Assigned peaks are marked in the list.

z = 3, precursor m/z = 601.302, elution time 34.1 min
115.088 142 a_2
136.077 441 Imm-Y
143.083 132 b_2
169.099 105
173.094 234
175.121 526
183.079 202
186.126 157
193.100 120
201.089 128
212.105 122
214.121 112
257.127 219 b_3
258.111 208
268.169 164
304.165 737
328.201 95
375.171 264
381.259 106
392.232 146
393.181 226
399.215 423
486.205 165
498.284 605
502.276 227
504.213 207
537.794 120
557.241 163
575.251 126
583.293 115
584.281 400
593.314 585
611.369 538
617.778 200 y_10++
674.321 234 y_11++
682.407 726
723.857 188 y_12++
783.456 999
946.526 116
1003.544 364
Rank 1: AANVVLSQEENHEYAK
Estimated probability: 90%
PTMs: none
Formula: C77H120N22O28
Calculated monoisotopic mass: 1800.8642 Da
Share of listed intensity explained: 14%
Cleavages seen: 5 of 15
Measured neutral mass: 1800.884 Da

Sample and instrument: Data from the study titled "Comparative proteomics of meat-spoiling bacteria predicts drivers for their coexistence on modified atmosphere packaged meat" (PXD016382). Enzyme used for proteolysis: trypsin. Instrument used: Q Exactive HF-X. Fragmentation used: HCD.